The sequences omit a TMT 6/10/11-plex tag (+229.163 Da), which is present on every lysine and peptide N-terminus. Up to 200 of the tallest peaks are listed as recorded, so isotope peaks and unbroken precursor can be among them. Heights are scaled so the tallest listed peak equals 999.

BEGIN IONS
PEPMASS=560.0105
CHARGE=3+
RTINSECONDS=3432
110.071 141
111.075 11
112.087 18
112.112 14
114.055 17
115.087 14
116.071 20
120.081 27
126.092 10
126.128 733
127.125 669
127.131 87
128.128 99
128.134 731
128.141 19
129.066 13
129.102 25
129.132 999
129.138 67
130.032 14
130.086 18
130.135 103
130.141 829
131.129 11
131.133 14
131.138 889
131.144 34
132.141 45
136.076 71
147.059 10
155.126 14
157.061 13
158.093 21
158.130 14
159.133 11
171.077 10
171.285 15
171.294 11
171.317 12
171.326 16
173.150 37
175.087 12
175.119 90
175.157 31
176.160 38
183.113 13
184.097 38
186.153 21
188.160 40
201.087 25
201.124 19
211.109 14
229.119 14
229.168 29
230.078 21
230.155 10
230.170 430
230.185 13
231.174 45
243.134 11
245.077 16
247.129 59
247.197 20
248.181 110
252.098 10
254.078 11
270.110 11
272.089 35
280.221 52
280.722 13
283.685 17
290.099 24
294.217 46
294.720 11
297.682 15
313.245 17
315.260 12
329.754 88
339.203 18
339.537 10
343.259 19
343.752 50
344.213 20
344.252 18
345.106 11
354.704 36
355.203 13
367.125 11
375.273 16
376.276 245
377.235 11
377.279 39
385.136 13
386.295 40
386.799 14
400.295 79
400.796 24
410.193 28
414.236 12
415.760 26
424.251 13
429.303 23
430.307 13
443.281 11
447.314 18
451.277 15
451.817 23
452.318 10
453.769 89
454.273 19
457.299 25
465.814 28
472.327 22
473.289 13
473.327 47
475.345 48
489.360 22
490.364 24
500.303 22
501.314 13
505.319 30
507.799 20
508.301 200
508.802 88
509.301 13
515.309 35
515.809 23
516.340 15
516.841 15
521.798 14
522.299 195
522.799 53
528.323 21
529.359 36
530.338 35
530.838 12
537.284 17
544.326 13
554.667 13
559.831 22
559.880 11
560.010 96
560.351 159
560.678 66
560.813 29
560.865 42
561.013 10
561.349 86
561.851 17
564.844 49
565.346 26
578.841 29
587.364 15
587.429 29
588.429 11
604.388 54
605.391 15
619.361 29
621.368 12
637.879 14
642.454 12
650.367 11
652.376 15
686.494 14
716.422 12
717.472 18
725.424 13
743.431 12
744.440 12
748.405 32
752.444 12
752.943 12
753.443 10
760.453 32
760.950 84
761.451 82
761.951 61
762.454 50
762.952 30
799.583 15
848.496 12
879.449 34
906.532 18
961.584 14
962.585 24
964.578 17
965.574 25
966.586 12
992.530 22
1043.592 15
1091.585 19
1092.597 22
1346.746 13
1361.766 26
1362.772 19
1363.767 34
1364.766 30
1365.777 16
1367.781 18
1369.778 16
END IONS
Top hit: KVLMENEK - 99%
PTMs: only the fixed ones | Calculated mass: 1677.0104 Da | Error: -0.4 ppm | Cleavages seen: 7 of 7 | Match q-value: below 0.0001 | From protein: Cyclin-dependent kinase 9 (CDK9, P50750) | Location: 49-56 | Order not fixed by the main ion series: none
Labelled peaks: 126.13 is reporter, 127.13 is reporter, 127.13 is reporter, 128.13 is reporter, 128.13 is reporter, 128.14 is reporter, 129.13 is reporter, 129.14 is reporter, 130.14 is reporter, 130.14 is reporter, 131.13 is reporter, 131.14 is reporter, 131.14 is reporter, 132.14 is reporter isotope, 230.17 is tag ion, 231.17 is tag ion isotope, 294.22 is b1^2+, 294.72 is b1^2+ isotope, 343.75 is b2^2+, 344.25 is b2^2+ isotope, 376.28 is y1, 377.28 is y1 isotope, 400.30 is b3^2+, 400.80 is b3^2+ isotope, 457.30 is b4-NH3^2+, 465.81 is b4^2+, 505.32 is y2, 530.34 is b5^2+, 530.84 is b5^2+ isotope, 560.01 is parent^3+, 578.84 is b6-NH3^2+, 587.36 is b6^2+, 587.43 is b1, 588.43 is b1 isotope, 619.36 is y3, 686.49 is b2, 748.41 is y4, 799.58 is b3, 879.45 is y5, 992.53 is y6

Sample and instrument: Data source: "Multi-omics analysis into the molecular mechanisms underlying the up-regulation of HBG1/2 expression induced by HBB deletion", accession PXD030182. The specimen is from Homo sapiens. Recorded for this sample: strain: HUDEP2; material: cells; mixed conditions: wild type and HBB knockout. Cleavage enzyme: trypsin. Fragmentation: HCD; instrument: LTQ Orbitrap.